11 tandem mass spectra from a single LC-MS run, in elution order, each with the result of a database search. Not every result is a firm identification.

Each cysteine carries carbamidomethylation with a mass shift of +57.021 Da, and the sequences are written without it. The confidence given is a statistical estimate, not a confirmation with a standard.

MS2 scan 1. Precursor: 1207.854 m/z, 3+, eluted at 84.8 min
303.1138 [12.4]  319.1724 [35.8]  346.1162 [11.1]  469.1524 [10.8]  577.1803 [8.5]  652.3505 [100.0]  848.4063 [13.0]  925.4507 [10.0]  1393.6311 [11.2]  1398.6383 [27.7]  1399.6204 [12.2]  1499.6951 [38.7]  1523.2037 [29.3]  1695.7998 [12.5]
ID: ACACNPYGTVQQQSSCNPVTGQCQCLPHVSGR
Match confidence: fairly high, 90%
Fragment matches: 303.1138 (b3) | 319.1724 (y3) | 346.1162 (internal ACN) | 577.1803 (b5) | 652.3505 (y6) | 848.4063 (y15²⁺) | 925.4507 (y8) | 1398.6383 (y12) | 1499.6951 (y13) | 1523.2037 (y27²⁺) | 1695.7998 (y15)

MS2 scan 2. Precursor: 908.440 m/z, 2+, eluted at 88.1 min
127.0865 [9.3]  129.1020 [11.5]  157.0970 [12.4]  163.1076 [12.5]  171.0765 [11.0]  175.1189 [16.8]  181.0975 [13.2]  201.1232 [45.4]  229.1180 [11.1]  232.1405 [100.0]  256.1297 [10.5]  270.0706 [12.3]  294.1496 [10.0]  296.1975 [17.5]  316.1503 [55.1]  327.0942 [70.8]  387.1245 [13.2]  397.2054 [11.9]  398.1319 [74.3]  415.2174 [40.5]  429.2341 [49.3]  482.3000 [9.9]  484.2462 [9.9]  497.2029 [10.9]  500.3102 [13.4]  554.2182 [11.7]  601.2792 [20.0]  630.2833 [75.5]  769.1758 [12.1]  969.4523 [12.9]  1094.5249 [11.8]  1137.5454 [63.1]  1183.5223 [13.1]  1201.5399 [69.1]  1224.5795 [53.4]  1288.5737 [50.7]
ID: LSLDVSPATCHNNIM(+15.99)K
Match confidence: fairly high, 90%
Fragment matches: 129.1020 (y1-H2O) | 201.1232 (b2) | 256.1297 (internal SPA) | 294.1496 (y2) | 296.1975 (b3-H2O) | 316.1503 (internal SLD) | 415.2174 (internal SLDV) | 429.2341 (b4) | 601.2792 (y10²⁺) | 969.4523 (y8-CH4SO) | 1137.5454 (y10-CH4SO) | 1183.5223 (y10-H2O) | 1201.5399 (y10) | 1224.5795 (y11-CH4SO) | 1288.5737 (y11)

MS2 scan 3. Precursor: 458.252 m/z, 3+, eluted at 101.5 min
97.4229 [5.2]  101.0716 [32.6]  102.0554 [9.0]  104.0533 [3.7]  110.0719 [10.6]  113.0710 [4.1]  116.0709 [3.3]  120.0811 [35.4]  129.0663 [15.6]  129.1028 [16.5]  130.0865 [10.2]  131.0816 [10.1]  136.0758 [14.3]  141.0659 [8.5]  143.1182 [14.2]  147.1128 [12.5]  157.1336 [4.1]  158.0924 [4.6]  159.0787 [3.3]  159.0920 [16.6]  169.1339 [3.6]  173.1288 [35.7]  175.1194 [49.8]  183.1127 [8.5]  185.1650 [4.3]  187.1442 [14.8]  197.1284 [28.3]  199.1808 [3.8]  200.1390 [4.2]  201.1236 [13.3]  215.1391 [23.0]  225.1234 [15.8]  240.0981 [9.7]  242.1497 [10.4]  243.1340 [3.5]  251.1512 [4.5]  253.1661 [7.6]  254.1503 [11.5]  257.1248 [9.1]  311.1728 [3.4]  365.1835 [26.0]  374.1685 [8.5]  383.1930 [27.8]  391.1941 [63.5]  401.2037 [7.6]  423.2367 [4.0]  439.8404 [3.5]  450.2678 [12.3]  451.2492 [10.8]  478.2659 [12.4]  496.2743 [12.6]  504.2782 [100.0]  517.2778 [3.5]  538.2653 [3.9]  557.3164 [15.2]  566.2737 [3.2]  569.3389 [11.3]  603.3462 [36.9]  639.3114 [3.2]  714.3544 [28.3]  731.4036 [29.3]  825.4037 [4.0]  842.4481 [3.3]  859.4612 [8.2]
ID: ELGTIQQVISER
Match confidence: high, 99%
Fragment matches: 101.0716 (immonium Q) | 102.0554 (a1) | 158.0924 (y1-NH3) | 173.1288 (internal IS-CO) | 175.1194 (y1) | 183.1127 (internal IS-H2O) | 201.1236 (internal IS) | 215.1391 (a2) | 225.1234 (b2-H2O) | 242.1497 (internal IQ) | 243.1340 (b2) | 257.1248 (internal QQ) | 374.1685 (y3-NH3) | 383.1930 (b4-H2O) | 391.1941 (y3) | 401.2037 (b4) | 478.2659 (y8-NH3²⁺) | 496.2743 (b5-H2O) | 504.2782 (y4) | 603.3462 (y5) | 731.4036 (y6) | 859.4612 (y7)

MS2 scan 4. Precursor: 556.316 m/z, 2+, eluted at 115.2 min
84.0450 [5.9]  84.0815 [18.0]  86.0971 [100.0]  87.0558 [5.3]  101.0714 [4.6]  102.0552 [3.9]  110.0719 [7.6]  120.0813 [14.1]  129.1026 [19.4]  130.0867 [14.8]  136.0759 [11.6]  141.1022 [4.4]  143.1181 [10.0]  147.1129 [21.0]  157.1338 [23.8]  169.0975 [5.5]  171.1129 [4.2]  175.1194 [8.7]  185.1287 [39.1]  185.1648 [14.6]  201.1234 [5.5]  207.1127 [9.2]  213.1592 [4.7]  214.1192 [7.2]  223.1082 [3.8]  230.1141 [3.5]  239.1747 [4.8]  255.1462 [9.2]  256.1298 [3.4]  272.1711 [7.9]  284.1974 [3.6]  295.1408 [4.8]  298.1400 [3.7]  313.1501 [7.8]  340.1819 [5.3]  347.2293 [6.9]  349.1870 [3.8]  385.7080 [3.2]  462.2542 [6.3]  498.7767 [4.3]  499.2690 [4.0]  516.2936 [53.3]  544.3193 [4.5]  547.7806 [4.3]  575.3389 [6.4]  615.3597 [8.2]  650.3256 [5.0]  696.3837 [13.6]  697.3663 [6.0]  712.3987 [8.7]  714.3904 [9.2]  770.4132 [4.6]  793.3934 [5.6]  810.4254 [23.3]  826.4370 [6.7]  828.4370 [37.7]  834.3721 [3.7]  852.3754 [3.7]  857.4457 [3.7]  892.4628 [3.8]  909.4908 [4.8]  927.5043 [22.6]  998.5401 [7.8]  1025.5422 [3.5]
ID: LAVHLASSSAR
Match confidence: medium, 80%
Fragment matches: 86.0971 (immonium L/I) | 110.0719 (immonium H) | 157.1338 (a2) | 175.1194 (y1) | 185.1287 (b2) | 284.1974 (b3) | 810.4254 (y8-H2O) | 828.4370 (y8) | 909.4908 (y9-H2O) | 927.5043 (y9) | 998.5401 (y10)

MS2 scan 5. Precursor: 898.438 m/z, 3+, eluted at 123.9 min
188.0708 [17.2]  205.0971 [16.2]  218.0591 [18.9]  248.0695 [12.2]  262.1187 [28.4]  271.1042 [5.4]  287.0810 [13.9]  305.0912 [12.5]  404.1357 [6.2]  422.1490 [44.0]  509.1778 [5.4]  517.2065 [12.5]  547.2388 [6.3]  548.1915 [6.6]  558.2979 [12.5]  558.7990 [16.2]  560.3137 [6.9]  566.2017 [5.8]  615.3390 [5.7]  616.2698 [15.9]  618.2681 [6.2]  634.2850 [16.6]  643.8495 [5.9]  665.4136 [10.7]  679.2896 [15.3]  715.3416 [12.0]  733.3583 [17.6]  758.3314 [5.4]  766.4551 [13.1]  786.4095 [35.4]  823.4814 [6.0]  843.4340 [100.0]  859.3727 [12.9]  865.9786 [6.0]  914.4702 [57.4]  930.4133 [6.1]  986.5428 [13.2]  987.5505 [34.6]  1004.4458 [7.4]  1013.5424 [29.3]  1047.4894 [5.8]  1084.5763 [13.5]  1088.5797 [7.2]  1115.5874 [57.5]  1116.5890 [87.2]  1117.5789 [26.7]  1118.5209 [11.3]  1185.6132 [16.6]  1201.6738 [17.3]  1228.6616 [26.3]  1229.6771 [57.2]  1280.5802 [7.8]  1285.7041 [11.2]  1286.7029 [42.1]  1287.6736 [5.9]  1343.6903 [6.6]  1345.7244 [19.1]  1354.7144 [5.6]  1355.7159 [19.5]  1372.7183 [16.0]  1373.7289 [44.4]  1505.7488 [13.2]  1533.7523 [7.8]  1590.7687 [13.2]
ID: SMATSGVVPGGGFMASATAVAGPEVQTGR
Match confidence: fairly high, 90%
Fragment matches: 262.1187 (a3) | 517.2065 (b6-H2O) | 560.3137 (y5) | 616.2698 (b7-H2O) | 634.2850 (b7) | 715.3416 (b8-H2O) | 733.3583 (b8) | 786.4095 (y7) | 843.4340 (y8) | 914.4702 (y9) | 1013.5424 (y10) | 1084.5763 (y11) | 1185.6132 (y12) | 1343.6903 (y14)

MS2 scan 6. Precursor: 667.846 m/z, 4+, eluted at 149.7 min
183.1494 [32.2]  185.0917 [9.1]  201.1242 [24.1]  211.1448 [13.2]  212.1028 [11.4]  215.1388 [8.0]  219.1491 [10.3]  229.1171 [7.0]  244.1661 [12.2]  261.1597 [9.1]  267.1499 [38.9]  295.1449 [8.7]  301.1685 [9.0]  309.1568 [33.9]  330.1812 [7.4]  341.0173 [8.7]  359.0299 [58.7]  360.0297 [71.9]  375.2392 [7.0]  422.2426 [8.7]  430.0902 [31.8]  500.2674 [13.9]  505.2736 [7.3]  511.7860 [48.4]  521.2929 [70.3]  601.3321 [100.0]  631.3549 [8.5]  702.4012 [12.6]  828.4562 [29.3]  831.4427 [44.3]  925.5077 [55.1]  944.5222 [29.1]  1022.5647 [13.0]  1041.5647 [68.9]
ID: LSFLYLDHNDLESVPPNLPESLR
Match confidence: fairly high, 90%
Fragment matches: 201.1242 (b2) | 301.1685 (y5²⁺) | 309.1568 (internal PPN) | 330.1812 (b3-H2O) | 375.2392 (y3) | 422.2426 (internal PPNL) | 511.7860 (y9²⁺) | 601.3321 (y5) | 828.4562 (y7) | 831.4427 (y15-H2O²⁺) | 925.5077 (y8) | 1022.5647 (y9)

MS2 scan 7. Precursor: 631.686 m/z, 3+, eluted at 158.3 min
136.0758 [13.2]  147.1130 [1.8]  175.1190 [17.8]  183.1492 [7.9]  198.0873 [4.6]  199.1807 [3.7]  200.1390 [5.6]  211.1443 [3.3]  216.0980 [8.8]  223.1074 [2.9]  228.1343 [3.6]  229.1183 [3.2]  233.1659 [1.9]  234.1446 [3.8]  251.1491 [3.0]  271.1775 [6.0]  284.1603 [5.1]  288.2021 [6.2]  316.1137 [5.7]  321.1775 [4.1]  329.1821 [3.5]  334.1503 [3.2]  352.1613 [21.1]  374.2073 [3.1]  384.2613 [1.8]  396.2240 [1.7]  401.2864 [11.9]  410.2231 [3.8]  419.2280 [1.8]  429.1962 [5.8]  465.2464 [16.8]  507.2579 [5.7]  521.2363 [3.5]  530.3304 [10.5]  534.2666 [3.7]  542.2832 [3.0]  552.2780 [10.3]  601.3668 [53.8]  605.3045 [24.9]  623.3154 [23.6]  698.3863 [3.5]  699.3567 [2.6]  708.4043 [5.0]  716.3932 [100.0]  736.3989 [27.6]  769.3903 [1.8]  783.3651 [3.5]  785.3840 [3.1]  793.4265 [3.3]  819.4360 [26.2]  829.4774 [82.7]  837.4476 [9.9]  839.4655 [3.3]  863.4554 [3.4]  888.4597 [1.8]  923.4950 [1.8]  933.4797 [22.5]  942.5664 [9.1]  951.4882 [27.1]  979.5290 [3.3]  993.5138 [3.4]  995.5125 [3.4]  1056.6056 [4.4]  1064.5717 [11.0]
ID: DVHLSALTNILDAELIR
Match confidence: high, 99%
Fragment matches: 175.1190 (y1) | 198.0873 (internal TN-H2O) | 200.1390 (internal NI-CO) | 216.0980 (internal TN) | 228.1343 (internal NI) | 229.1183 (internal LD) | 251.1491 (internal HL) | 271.1775 (y2-NH3) | 288.2021 (y2) | 316.1137 (internal DAE) | 329.1821 (internal LTN) | 334.1503 (b3-H2O) | 352.1613 (b3) | 384.2613 (y3-NH3) | 401.2864 (y3) | 410.2231 (b8-H2O²⁺) | 419.2280 (b8²⁺) | 429.1962 (internal LDAE) | 465.2464 (b4) | 530.3304 (y4) | 534.2666 (b5-H2O) | 552.2780 (b5) | 601.3668 (y5) | 605.3045 (b6-H2O) | 623.3154 (b6) | 698.3863 (y6-H2O) | 708.4043 (a7) | 716.3932 (y6) | 736.3989 (b7) | 819.4360 (b8-H2O) | 829.4774 (y7) | 837.4476 (b8) | 923.4950 (a9) | 933.4797 (b9-H2O) | 942.5664 (y8) | 951.4882 (b9) | 1056.6056 (y9) | 1064.5717 (b10)

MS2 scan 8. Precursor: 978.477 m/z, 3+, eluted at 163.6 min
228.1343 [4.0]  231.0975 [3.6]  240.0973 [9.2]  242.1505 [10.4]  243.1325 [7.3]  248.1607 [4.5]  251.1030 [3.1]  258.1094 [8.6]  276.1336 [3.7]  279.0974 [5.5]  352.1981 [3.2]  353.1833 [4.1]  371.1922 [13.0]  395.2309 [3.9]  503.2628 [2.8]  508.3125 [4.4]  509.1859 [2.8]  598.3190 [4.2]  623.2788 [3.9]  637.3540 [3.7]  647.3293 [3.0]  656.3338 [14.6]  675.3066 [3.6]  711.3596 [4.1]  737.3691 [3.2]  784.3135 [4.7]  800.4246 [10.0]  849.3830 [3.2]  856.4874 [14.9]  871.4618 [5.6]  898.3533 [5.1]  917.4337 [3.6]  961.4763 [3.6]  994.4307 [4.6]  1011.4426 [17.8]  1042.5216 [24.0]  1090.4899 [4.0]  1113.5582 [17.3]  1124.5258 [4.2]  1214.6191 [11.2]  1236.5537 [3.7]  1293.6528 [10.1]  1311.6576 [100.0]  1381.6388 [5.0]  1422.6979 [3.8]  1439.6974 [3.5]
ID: YDTEFQNLLEQLQPTAGNAYELFTK
Match confidence: high, 99%
Fragment matches: 228.1343 (internal NL) | 231.0975 (internal TE) | 240.0973 (internal EQ-H2O) | 242.1505 (internal QL) | 243.1325 (internal LE) | 248.1607 (y2) | 251.1030 (a2) | 258.1094 (internal EQ) | 276.1336 (internal FQ) | 279.0974 (b2) | 353.1833 (internal LEQ-H2O) | 371.1922 (internal LEQ) | 395.2309 (y3) | 503.2628 (internal FQNL) | 508.3125 (y4) | 509.1859 (b4) | 637.3540 (y5) | 647.3293 (y12-H2O²⁺) | 656.3338 (y12²⁺) | 711.3596 (y13-H2O²⁺) | 784.3135 (b6) | 800.4246 (y6) | 871.4618 (y7) | 898.3533 (b7) | 994.4307 (b8-NH3) | 1011.4426 (b8) | 1042.5216 (y9) | 1113.5582 (y10) | 1124.5258 (b9) | 1214.6191 (y11) | 1236.5537 (b10-NH3) | 1293.6528 (y12-H2O) | 1311.6576 (y12) | 1381.6388 (b11) | 1422.6979 (y13-NH3) | 1439.6974 (y13)

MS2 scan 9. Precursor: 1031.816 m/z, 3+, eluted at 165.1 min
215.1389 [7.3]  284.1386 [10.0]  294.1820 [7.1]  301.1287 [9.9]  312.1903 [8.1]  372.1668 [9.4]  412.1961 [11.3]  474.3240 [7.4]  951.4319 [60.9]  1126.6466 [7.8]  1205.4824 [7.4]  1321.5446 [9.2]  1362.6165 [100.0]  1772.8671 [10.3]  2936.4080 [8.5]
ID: NWAWAEDMAFVPTIVPWQPEYQMQR
Match confidence: low, 60%
Fragment matches: 215.1389 (internal TI) | 284.1386 (internal PW) | 294.1820 (internal PTI-H2O) | 301.1287 (b2) | 312.1903 (internal PTI) | 372.1668 (b3) | 412.1961 (internal PWQ) | 951.4319 (y7) | 1205.4824 (b10-NH3) | 1321.5446 (b11) | 1362.6165 (y10) | 1772.8671 (y14)

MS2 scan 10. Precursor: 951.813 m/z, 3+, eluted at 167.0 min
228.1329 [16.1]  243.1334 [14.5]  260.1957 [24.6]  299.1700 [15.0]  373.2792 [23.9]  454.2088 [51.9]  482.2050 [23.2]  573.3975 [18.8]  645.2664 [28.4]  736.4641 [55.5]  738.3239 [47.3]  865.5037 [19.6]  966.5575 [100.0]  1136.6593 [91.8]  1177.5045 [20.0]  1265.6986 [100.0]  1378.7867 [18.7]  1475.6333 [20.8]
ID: YGGGFYSTQDTINAIEGLTEYSLLLK
Match confidence: fairly high, 90%
Fragment matches: 228.1329 (internal IN) | 243.1334 (internal IE) | 260.1957 (y2) | 299.1700 (internal INA) | 373.2792 (y3) | 454.2088 (a5) | 482.2050 (b5) | 573.3975 (y5) | 645.2664 (b6) | 736.4641 (y6) | 865.5037 (y7) | 966.5575 (y8) | 1136.6593 (y10) | 1265.6986 (y11) | 1378.7867 (y12) | 1475.6333 (b14)

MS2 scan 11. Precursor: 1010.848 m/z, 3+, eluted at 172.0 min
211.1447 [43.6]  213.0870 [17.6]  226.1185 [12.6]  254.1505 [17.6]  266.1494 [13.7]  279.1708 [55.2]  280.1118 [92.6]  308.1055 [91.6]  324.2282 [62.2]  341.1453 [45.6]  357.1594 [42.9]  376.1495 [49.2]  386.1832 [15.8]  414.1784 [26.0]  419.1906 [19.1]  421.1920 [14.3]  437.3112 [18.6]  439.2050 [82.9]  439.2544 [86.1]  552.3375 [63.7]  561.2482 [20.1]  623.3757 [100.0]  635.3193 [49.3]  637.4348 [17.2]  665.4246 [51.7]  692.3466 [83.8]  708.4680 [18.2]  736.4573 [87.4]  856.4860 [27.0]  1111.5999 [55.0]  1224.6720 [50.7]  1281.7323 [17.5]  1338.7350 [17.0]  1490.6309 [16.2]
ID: LPIIDIAPYDIGGPDQEFGVDIGPVCFL
Match confidence: high, 99%
Fragment matches: 211.1447 (b2) | 213.0870 (internal PD) | 254.1505 (internal GPV) | 279.1708 (y2) | 280.1118 (internal CF-CO) | 308.1055 (internal CF) | 324.2282 (b3) | 341.1453 (internal PDQ) | 357.1594 (internal PVC) | 376.1495 (internal PYD) | 414.1784 (internal GPVC) | 419.1906 (internal FGVD) | 421.1920 (y3-H2O) | 437.3112 (b4) | 439.2050 (y3) | 439.2544 (internal PIID) | 552.3375 (b5) | 623.3757 (internal PIIDIA) | 635.3193 (y5) | 665.4246 (b6) | 692.3466 (y6) | 708.4680 (a7) | 736.4573 (b7) | 1111.5999 (b10) | 1224.6720 (b11) | 1281.7323 (b12) | 1338.7350 (b13)

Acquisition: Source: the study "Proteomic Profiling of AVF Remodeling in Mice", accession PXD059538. This one is from Mus musculus. Sample conditions: material: inferior vena cava tissue; time: postoperative day 7. Proteolysis: trypsin. The instrument in this experiment was Q Exactive HF.